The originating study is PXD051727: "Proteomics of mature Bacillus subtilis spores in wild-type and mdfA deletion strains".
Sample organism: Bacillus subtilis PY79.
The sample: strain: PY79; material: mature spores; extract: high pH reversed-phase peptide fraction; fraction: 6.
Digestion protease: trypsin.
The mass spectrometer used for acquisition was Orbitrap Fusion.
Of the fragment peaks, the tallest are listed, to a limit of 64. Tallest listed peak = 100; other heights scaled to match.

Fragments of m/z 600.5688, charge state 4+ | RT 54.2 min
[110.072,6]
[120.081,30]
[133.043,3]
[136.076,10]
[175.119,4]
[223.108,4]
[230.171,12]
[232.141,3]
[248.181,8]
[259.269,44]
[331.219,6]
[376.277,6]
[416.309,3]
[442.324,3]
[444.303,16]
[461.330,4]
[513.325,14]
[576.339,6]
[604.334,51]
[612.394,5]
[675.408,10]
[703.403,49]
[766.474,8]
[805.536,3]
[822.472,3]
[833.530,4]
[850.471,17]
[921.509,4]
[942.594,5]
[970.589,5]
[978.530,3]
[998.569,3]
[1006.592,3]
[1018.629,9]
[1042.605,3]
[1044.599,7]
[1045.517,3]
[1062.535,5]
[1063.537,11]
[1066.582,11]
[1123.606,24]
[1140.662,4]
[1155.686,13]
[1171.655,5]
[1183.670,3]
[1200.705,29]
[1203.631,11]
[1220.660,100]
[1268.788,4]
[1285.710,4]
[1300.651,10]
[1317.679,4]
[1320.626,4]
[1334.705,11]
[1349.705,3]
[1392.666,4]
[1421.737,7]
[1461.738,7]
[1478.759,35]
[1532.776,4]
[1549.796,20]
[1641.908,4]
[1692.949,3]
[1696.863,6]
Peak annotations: 1220.66 y9; 604.33 b3; 703.40 b4; 1478.76 y12; 120.08 Imm-F; 1123.61 y8; 1549.80 y13; 850.47 b5; 444.30 b2; 230.17 cleaved tag; 1066.58 y7; 1203.63 y9-NH3; 1334.71 y10; 675.41 a4; 136.08 Imm-Y; 766.47 y4; 1421.74 y11; 1461.74 y12-NH3; 1696.86 y14; 576.34 a3; 331.22 b1; 1532.78 y13-NH3; 1317.68 y10-NH3; 175.12 y1; 921.51 b6; 416.31 a2; 133.04 Imm-C(cam); 822.47 a5; 978.53 b7
Possible peptides:
- [+229.1629]-TIC[+57.0215]VFAGSNPGGNEAYK[+229.1629]R: 0.99
Intensity explained: 66%
Backbone bonds with an ion: 13 of 17
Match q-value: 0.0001
From protein: LOG family protein YvdD (yvdD, O06986)
Residues: 3-20
Observed mass: 2398.246 Da
Residues the ladder does not order: G12-E14, A15-K17